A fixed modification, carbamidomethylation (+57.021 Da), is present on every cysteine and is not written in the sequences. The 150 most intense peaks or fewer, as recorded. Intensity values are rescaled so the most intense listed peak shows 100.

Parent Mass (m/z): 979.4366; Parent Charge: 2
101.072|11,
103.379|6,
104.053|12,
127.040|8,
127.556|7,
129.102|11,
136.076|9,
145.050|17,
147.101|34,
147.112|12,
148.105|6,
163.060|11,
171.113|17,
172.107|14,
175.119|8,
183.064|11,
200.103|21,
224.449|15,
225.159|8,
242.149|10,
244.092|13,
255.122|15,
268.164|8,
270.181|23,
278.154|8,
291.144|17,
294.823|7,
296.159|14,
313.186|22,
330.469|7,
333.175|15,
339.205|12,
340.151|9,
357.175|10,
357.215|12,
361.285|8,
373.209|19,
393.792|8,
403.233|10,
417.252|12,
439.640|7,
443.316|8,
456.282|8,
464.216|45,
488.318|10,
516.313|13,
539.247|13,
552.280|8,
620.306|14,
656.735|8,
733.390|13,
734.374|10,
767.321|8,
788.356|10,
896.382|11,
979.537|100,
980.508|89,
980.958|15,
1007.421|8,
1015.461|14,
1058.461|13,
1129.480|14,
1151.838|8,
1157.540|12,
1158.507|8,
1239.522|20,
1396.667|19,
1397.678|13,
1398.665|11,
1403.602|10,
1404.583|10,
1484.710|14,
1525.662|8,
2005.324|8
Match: QALQDYSQQCTDELMK (probable, 90%)
Theoretical neutral mass: 1956.8557 Da | Mass error: +1.5 ppm | Bonds covered: 6 of 15
Peak identities: [(101.072, "a1"), (104.053, "imm. M"), (129.102, "y1-18"), (136.076, "imm. Y"), (147.112, "y1"), (172.107, "a2"), (200.103, "b2"), (278.154, "y2"), (296.159, "b3-17"), (313.186, "b3"), (357.175, "internal LQD"), (539.247, "b5-17"), (788.356, "b7-18"), (896.382, "y7"), (1007.421, "y8-17"), (1239.522, "y10")]

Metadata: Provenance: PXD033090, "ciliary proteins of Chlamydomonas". Sampled organism(s): Chlamydomonas reinhardtii. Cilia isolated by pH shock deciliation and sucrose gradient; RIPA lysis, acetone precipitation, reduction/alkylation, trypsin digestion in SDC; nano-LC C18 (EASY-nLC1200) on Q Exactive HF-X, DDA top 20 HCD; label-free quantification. The sample: strain: 21gr (CC-1690, mt+); genotype: wild type; material: cilia. Proteolysis: trypsin. Fragmentation mode: HCD.